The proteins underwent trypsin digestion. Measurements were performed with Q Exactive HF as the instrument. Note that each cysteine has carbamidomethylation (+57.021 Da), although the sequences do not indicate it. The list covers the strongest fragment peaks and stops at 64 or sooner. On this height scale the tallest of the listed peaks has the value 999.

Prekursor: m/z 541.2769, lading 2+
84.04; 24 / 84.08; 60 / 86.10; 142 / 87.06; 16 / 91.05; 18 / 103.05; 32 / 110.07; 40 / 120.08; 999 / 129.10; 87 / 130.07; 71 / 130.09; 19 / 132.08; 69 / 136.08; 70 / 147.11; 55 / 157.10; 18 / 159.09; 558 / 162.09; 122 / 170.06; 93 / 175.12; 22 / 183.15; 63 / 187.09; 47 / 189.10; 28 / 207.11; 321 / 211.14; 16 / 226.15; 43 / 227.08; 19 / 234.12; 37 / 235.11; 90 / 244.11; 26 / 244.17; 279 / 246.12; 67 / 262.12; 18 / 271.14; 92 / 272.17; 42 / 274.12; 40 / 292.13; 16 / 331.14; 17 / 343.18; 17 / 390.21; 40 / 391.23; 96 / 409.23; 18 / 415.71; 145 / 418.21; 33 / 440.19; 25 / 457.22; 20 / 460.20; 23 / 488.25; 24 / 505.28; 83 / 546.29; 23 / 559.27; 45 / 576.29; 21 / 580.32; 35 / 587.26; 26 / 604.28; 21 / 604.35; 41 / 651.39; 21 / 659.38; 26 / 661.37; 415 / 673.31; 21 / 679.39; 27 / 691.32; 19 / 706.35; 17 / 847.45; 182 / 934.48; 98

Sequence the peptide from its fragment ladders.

Converting the precursor at m/z 541.2769 (2+) to neutral mass gives 1080.539 Da.

For the y series, read from the C-terminus and start from water plus a proton (19.018):
y1 147.11: +128.09 = K
y2 244.17: +97.06 = P
y3 391.23: +147.06 = F
y4 505.28: +114.05 = N
y5 604.35: +99.07 = V
y6 661.37: +57.02 = G
y7 847.45: +186.08 = W
y8 934.48: +87.03 = S
MH+ minus the last y ion: 147.07 = F

b ions in order from the N-terminus, measured from a proton (1.007):
b2 235.11: +234.10 = a gap (could be A + Y, or F + S, or H + P, in either order)
b? 691.32: +456.21 = unidentified residues
Last b -> MH+ - H2O (whole peptide): 372.22 = unidentified residues

The matching sequence is FSWGVNFPK, which has a calculated mass of 1080.539 Da.

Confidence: near certain
Fragment matches: 84.08 (Imm-K-NH3); 87.06 (Imm-N); 120.08 (Imm-F); 129.10 (y1-H2O); 130.09 (y1-NH3); 147.11 (y1); 157.10 (int(GV)); 159.09 (Imm-W); 207.11 (a2); 226.15 (y2-H2O); 234.12 (int(NF-CO)); 235.11 (b2); 244.11 (int(WG)); 244.17 (y2); 246.12 (int(SW-CO)); 262.12 (int(NF)); 271.14 (int(GVN)); 274.12 (int(SW)); 331.14 (int(SWG)); 343.18 (int(WGV)); 391.23 (y3); 415.71 (y7-NH3++); 418.21 (int(GVNF)); 457.22 (int(WGVN)); 460.20 (b4-H2O); 488.25 (y4-NH3); 505.28 (y4); 559.27 (b5-H2O); 604.35 (y5); 661.37 (y6); 673.31 (b6-H2O); 691.32 (b6); 847.45 (y7); 934.48 (y8)